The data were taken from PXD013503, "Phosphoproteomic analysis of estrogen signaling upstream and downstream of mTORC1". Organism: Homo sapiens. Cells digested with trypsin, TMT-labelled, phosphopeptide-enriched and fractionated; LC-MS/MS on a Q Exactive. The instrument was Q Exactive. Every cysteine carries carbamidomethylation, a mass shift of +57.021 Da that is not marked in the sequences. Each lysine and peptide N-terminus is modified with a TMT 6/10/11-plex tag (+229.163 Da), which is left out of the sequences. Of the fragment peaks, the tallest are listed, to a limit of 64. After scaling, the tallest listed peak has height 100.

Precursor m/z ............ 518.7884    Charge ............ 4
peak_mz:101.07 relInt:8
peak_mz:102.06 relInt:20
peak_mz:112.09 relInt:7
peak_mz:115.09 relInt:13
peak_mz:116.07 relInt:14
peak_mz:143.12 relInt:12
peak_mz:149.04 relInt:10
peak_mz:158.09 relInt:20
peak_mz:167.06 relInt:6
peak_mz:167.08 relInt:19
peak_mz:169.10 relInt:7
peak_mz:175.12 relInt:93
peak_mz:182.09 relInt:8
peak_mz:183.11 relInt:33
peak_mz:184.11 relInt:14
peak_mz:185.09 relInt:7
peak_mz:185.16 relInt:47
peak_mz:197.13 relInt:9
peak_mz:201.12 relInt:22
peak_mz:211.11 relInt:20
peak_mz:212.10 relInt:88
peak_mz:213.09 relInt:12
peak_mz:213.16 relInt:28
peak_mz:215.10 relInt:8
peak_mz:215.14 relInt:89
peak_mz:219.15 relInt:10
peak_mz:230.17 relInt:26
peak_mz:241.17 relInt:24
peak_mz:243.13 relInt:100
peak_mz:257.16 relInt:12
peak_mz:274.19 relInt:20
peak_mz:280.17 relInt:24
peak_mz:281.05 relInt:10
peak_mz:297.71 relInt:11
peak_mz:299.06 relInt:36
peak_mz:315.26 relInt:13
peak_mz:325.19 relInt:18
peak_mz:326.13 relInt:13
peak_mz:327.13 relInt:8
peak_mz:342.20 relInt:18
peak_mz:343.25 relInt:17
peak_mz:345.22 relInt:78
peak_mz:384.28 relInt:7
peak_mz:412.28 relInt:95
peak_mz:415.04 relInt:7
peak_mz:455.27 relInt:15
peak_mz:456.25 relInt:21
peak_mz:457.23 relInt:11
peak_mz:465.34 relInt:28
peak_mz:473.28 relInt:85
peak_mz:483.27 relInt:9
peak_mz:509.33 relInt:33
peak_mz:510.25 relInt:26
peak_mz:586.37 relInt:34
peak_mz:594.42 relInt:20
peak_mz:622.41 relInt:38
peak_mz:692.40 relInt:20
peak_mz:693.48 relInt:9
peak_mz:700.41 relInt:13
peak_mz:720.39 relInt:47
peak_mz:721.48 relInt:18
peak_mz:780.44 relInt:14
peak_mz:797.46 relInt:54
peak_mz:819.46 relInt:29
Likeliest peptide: LS(+79.97)PLVLEVDPNIQAVR
Probability: 99%
Alternatives: -
Mods: phosphorylation on S2
Calculated monoisotopic mass: 2071.1281 Da
Precursor error: -1.8 ppm
Cleavages seen: 11 of 15
From protein: Keratin, type II cytoskeletal 8 (KRT8, P05787)
Residues: 73-88
Precursor neutral mass: 2071.124 Da
Residues whose order the peaks leave open: P3-L4, L6-D9
Fragment assignments: 175.12 = y1+, 274.19 = y2+, 345.22 = y3+, 473.28 = y4+, 586.37 = y5+, 700.41 = y6+, 797.46 = y7+, 343.25 = b1+, 510.25 = b2+, 720.39 = b4+, 819.46 = b5+, 158.09 = y1-NH3+, 257.16 = y2-NH3+, 455.27 = y4-H2O+, 456.25 = y4-NH3+, 780.44 = y7-NH3+, 412.28 = b2-H3PO4+, 509.33 = b3-H3PO4+, 622.41 = b4-H3PO4+, 721.48 = b5-H3PO4+, 315.26 = a1+, 692.40 = a4+, 184.11 = PN-CO internal, 185.09 = DP-CO internal, 185.16 = LV-CO internal, 212.10 = PN internal, 213.09 = DP internal, 213.16 = LV internal, 215.10 = VD internal, 215.14 = LE-CO internal, 243.13 = LE internal, 325.19 = PNI internal, 327.13 = DPN internal, 342.20 = VLE internal, 457.23 = LEVD internal, 101.07 = immonium Q, 102.06 = immonium E, 112.09 = immonium R-NH3, 230.17 = cleaved tag